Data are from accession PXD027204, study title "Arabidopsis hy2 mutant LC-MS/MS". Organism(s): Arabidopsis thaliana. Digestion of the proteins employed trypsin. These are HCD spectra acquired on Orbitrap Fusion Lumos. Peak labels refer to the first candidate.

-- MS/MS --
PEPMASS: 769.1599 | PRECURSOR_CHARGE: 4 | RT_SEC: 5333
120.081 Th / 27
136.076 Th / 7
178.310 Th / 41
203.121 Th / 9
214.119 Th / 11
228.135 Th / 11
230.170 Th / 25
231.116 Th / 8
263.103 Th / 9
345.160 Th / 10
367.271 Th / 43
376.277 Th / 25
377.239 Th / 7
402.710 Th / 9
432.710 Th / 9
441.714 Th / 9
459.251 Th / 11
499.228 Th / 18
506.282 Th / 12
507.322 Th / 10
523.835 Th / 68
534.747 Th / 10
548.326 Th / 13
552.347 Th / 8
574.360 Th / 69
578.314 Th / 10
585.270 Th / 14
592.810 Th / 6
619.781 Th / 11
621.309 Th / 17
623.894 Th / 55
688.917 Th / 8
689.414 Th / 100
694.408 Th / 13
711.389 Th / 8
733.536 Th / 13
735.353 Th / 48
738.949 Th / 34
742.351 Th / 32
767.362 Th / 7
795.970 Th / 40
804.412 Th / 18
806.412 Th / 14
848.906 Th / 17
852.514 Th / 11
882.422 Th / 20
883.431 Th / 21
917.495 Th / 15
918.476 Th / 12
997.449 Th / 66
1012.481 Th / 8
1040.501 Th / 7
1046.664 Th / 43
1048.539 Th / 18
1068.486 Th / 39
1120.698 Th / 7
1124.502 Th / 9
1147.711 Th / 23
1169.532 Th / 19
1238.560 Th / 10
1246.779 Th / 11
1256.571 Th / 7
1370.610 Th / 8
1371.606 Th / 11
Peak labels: imm F at 120.081, internal-VM-CO at 203.121, internal-NV at 214.119, internal-NL at 228.135, intact tag at 230.170, internal-VM at 231.116, internal-FD at 263.103, internal-NVM at 345.160, y2(2+) at 367.271, y1 at 376.277, b1 at 377.239, b2 at 506.282, y5(2+) at 523.835, y6(2+) at 574.360, b3 at 621.309, y7(2+) at 623.894, y8(2+) at 689.414, y2 at 733.536, b4 at 735.353, y9(2+) at 738.949, y10(2+) at 795.970, y11(2+) at 852.514, b5 at 882.422, b5 13C at 883.431, b6 at 997.449, y5 at 1046.664, b7 at 1068.486, y6 at 1147.711, b8 at 1169.532, b9-H2O at 1238.560, y7 at 1246.779, b9 at 1256.571, b10 at 1370.610, b10 13C at 1371.606
Best hit: [TMT6plex]-FEDNFDATSNLNVMVTPTDK[TMT6plex]K[TMT6plex], confident
Monoisotopic mass: 3072.6046 Da | Error: +1.9 ppm | From protein: Oxygen-evolving enhancer protein 2-1, chloroplastic (PSBP1, Q42029) | Residues: 126-146 | Species: Arabidopsis thaliana | Measured neutral mass: 3072.610 Da | Residues the ladder does not order: P17-D19